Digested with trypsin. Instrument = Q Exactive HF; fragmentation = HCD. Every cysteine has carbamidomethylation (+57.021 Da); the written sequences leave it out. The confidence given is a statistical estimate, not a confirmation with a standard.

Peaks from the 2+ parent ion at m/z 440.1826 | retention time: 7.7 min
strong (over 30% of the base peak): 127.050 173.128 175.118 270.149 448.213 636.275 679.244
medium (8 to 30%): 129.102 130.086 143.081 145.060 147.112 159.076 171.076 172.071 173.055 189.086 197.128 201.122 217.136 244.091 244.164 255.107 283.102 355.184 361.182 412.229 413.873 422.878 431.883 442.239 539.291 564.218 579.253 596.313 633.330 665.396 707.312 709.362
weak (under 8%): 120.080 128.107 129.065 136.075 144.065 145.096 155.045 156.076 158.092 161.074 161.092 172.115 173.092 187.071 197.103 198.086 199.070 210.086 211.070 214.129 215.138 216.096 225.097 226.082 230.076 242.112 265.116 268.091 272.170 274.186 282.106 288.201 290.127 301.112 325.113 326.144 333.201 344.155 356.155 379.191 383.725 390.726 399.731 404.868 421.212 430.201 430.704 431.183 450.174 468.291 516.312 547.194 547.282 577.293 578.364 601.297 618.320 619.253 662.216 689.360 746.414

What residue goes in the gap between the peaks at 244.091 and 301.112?
With a residue mass of 57.021, glycine (G) matches the gap of 57.021.

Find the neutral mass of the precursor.
First m/z − 1.00728, then × 2: 878.351 Da.

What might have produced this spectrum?
GDAGMSGER [almost certain]

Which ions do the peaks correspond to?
[(145.060, "a(2)"), (155.045, "b(2)-H2O"), (158.092, "y(1)-NH3"), (173.055, "b(2)"), (175.118, "y(1)"), (216.096, "a(3)"), (226.082, "b(3)-H2O"), (244.091, "b(3)"), (283.102, "b(4)-H2O"), (290.127, "y(5)++"), (301.112, "b(4)"), (344.155, "y(3)-NH3"), (361.182, "y(3)"), (430.201, "y(4)-H2O"), (448.213, "y(4)"), (579.253, "y(5)"), (619.253, "y(6)-NH3"), (636.275, "y(6)"), (707.312, "y(7)")]